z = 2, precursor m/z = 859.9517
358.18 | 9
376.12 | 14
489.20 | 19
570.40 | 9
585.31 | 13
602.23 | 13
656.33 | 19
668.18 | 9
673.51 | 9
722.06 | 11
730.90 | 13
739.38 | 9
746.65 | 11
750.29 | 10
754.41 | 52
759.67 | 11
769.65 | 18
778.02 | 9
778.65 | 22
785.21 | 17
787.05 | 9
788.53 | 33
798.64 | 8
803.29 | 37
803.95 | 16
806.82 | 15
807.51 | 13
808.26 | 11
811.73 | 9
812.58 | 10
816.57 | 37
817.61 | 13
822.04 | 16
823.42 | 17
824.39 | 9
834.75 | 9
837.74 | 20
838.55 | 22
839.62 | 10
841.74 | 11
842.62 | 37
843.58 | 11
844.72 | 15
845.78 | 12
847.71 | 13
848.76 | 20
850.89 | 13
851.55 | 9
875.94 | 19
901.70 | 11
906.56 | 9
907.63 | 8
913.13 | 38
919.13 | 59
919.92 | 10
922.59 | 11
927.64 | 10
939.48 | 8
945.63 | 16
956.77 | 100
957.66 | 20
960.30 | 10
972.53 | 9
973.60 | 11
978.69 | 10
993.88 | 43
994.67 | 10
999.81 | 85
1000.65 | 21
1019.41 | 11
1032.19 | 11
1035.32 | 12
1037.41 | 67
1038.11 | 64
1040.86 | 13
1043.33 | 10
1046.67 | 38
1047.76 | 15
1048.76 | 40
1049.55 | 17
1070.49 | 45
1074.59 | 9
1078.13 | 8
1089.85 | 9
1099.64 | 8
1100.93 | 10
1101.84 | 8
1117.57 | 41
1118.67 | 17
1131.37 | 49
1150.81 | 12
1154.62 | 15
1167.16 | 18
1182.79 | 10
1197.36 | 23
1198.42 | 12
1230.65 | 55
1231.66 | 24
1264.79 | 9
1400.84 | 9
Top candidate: [Carbamidomethyl]-FNGILATEGAEVLEAK 30% / none of these 70%
Matched peaks: 1230.65 (y(12)) | 1117.57 (y(11)) | 1046.67 (y(10)) | 816.57 (y(8)) | 1231.66 (y(12) 13C) | 656.33 (b(6)-NH3) | 489.20 (b(4)) | 1118.67 (y(11) 13C) | 945.63 (y(9)) | 1047.76 (y(10) 13C) | 376.12 (b(3)) | 602.23 (b(5)) | 850.89 (precursor-H2O++) | 817.61 (y(8) 13C) | 585.31 (b(5)-NH3) | 759.67 (y(7)) | 1400.84 (y(14)) | 358.18 (b(3)-H2O) | 673.51 (b(6))

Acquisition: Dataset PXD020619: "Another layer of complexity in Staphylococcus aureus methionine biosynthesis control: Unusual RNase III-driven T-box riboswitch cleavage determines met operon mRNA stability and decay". Organism: Staphylococcus aureus subsp. aureus str. Newman. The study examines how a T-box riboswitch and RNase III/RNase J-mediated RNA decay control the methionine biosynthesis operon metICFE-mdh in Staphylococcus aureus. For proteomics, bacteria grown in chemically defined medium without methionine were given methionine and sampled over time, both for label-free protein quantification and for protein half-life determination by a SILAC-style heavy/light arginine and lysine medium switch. Conditions of this sample: strain: Newman; material: cells; medium: chemically defined medium without methionine; treatment: methionine addition after methionine deprivation; dose: 10 mM methionine; time: 60 min after methionine addition; method: Orbitrap Elite, label-free. Cleavage enzyme: trypsin. For these spectra the fragmentation method was CID. Fragment masses are of low resolution, good to about 0.5 m/z.